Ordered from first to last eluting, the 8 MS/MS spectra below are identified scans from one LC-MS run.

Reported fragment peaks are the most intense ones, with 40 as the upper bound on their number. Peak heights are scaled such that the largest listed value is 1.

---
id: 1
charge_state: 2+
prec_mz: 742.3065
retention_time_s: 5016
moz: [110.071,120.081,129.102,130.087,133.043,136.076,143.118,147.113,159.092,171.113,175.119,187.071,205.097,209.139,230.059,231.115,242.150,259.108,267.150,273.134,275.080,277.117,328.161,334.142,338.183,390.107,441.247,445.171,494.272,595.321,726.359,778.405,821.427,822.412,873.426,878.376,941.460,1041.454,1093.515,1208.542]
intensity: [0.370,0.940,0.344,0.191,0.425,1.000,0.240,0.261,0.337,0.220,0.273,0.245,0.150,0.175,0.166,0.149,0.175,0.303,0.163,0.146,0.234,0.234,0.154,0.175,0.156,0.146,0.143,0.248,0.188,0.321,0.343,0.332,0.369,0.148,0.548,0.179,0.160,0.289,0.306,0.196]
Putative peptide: C[Carbamidomethyl]NDGYFMTGVYR at M+1 (confidence 90%)
Chemical formula: C64H91N17O20S2
Matched intensity: 46%
Observed mass: 1482.598 Da (M+1 peak)
Identified fragments: 175.119 y1; 338.183 y2; 494.272 y4; 595.321 y5; 726.359 y6; 873.426 y7; 1093.515 y9; 1208.542 y10; 275.080 b2; 390.107 b3; 133.043 a1; 120.081 F immonium; 136.076 Y immonium

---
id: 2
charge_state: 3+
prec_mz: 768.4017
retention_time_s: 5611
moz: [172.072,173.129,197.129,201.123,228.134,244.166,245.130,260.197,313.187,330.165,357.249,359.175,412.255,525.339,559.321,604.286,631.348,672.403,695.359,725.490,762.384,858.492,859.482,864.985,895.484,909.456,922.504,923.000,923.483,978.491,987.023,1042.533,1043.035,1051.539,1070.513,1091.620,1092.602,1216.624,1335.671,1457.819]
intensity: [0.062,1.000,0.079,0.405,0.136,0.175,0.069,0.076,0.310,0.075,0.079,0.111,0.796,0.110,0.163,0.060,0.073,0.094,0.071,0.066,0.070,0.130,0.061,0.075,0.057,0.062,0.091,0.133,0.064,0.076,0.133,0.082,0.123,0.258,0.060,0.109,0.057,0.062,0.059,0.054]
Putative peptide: SLEEDGTIKLDKDWLGNQLK at M+1 (confidence 99%)
Chemical formula: C101H164N26O35
Matched intensity: 54%
Observed mass: 2302.183 Da (M+1 peak)
Identified fragments: 260.197 y2; 559.321 y5; 672.403 y6; 858.492 y7; 1216.624 y10; 1457.819 y12; 864.985 y15++; 922.504 y16++; 987.023 y17++; 1051.539 y18++; 201.123 b2; 330.165 b3; 978.491 y17-NH3++; 1042.533 y18-H2O++; 1043.035 y18-NH3++; 173.129 a2; 762.384 p-NH3+++; 172.072 internal-GN; 923.000 y16++ isotope

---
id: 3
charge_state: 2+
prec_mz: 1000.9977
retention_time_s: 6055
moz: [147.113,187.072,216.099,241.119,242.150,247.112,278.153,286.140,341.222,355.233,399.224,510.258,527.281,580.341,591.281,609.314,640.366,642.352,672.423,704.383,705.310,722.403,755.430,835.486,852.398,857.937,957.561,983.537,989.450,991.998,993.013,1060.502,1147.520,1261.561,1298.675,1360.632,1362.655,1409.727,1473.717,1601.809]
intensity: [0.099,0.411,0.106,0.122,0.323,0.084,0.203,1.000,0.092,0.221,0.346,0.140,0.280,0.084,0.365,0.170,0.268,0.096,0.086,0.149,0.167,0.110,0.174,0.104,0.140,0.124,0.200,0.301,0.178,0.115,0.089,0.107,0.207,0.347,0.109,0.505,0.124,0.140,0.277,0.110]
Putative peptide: DAVLQIVNSAHFNPSEMK at M+1 (confidence 99%)
Chemical formula: C87H138N24O28S
Matched intensity: 69%
Observed mass: 1999.981 Da (M+1 peak)
Identified fragments: 147.113 y1; 278.153 y2; 591.281 y5; 852.398 y7; 989.450 y8; 1147.520 y10; 1261.561 y11; 1360.632 y12; 1473.717 y13; 857.937 y15++; 187.072 b2; 286.140 b3; 399.224 b4; 527.281 b5; 640.366 b6; 1409.727 b13; 510.258 b5-NH3; 722.403 b7-NH3; 242.150 internal-LQ; 355.233 internal-LQI

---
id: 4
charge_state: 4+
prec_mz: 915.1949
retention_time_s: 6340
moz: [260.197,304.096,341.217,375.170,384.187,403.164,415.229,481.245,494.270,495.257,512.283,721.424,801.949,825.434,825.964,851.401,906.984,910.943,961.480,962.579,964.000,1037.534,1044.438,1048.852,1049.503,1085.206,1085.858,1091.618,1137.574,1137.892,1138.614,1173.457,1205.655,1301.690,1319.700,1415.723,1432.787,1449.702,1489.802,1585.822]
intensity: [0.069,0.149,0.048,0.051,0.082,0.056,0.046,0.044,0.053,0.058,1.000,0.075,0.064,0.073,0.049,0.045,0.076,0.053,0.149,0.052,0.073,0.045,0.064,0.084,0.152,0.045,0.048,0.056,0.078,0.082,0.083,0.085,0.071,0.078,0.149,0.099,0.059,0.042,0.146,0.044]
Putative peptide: DMGVMEHMIEKEEGINYTIVRPAGLTNDPPNGK at M+2 (confidence 85%)
Chemical formula: C156H251N43O52S3
Matched intensity: 43%
Observed mass: 3656.750 Da (M+2 peak)
Identified fragments: 415.229 y4; 512.283 y5; 906.984 y17++; 964.000 y18++; 1085.206 y29+++; 304.096 b3; 403.164 b4; 1044.438 b9; 495.257 y5-NH3; 1449.702 b26-NH3++; 375.170 a4

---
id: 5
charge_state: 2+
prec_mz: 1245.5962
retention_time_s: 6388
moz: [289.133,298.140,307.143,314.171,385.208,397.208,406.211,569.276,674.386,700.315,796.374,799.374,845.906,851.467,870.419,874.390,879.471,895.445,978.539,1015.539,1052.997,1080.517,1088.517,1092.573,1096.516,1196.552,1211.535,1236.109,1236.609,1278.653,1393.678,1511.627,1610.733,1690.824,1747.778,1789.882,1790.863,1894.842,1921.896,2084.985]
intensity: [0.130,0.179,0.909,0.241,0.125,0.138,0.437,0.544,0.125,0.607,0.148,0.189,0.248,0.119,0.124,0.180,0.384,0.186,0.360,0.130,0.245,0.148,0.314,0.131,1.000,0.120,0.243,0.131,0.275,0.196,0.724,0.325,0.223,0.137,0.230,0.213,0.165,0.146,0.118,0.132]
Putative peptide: VVDAPIFHVNADDPEAVMYVC[Carbamidomethyl]K at M+1 (confidence 99%)
Chemical formula: C111H169N27O34S2
Matched intensity: 82%
Observed mass: 2489.178 Da (M+1 peak)
Identified fragments: 307.143 y2; 406.211 y3; 569.276 y4; 700.315 y5; 799.374 y6; 870.419 y7; 1096.516 y9; 1211.535 y10; 1610.733 y14; 1747.778 y15; 874.390 y15++; 1894.842 y16; 1052.997 y18++; 1088.517 y19++; 314.171 b3; 385.208 b4; 879.471 b8; 978.539 b9; 1092.573 b10; 1278.653 b12; 1393.678 b13; 1690.824 b16; 845.906 b16++; 1789.882 b17; 895.445 b17++; 289.133 y2-H2O; 298.140 internal-PEA; 397.208 internal-DAPI

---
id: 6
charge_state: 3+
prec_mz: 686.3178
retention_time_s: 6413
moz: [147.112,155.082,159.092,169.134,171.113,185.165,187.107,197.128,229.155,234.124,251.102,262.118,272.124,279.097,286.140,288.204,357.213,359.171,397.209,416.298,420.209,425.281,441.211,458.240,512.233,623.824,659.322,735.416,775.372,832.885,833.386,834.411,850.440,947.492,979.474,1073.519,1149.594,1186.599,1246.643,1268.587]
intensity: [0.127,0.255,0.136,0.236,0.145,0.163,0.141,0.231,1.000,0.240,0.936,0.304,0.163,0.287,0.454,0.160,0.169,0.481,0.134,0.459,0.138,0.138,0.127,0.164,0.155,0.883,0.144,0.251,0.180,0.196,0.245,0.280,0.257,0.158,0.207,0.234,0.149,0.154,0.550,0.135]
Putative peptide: DYIDTMMIDAVRPDEGSK at M+1 (confidence 90%)
Chemical formula: C86H138N22O32S2
Matched intensity: 28%
Observed mass: 2055.932 Da (M+1 peak)
Identified fragments: 147.112 y1; 420.209 y4; 1073.519 y10; 1186.599 y11; 659.322 y12++; 775.372 y14++; 832.885 y15++; 279.097 b2; 251.102 a2; 286.140 internal-DAV; 833.386 y15++ isotope

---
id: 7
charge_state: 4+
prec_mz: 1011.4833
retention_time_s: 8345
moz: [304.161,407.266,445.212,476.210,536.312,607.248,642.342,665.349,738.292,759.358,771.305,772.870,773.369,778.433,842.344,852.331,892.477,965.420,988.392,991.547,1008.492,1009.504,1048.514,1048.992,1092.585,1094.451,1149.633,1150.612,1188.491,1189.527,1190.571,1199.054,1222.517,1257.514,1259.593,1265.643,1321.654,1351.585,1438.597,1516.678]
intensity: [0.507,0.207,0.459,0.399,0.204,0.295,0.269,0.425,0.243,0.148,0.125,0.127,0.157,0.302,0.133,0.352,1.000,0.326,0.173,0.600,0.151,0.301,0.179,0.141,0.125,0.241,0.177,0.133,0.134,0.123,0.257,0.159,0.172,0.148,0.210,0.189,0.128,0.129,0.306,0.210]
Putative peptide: EVLDSLGEKLSEDEVGEMIKEADSDGDGTVNIEEFIK at M+3 (confidence 90%)
Chemical formula: C171H275N41O69S
Matched intensity: 38%
Observed mass: 4041.904 Da (M+3 peak)
Identified fragments: 407.266 y3; 536.312 y4; 665.349 y5; 778.433 y6; 892.477 y7; 991.547 y8; 1092.585 y9; 1149.633 y10; 1321.654 y12; 1199.054 y22++; 772.870 b14++; 1516.678 b29-NH3++; 773.369 b14++ isotope

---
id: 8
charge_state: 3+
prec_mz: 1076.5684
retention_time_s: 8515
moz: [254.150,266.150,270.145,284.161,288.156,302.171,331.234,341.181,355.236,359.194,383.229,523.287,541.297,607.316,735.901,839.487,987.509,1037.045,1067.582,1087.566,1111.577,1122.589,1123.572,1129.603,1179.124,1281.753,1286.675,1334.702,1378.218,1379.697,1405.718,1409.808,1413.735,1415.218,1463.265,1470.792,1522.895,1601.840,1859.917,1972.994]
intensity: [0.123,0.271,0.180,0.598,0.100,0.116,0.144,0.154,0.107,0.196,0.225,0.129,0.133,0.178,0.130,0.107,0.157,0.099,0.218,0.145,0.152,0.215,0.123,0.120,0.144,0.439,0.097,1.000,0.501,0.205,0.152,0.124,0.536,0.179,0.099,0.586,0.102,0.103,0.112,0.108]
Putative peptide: LSTVASPDVLATVLEEMPPFPERESSILAK at M+1 (confidence 90%)
Chemical formula: C144H236N34O47S
Matched intensity: 61%
Observed mass: 3226.683 Da (M+1 peak)
Identified fragments: 331.234 y3; 1470.792 y13; 735.901 y13++; 1601.840 y14; 1859.917 y16; 1972.994 y17; 1122.589 y20++; 1179.124 y21++; 1334.702 y24++; 1378.218 y25++; 1413.735 y26++; 1463.265 y27++; 302.171 b3; 284.161 b3-H2O; 383.229 b4-H2O; 541.297 b6-H2O; 270.145 internal-STV-H2O; 288.156 internal-STV; 359.194 internal-STVA

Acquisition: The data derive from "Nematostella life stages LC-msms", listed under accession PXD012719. The sample is from Nematostella vectensis. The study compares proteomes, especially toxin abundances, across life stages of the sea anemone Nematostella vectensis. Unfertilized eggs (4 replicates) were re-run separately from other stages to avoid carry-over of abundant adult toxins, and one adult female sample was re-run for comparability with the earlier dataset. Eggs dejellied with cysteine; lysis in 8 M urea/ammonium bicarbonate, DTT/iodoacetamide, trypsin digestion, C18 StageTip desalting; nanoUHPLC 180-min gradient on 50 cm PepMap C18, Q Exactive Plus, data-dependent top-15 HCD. Protease used: trypsin. Fragmentation method: HCD.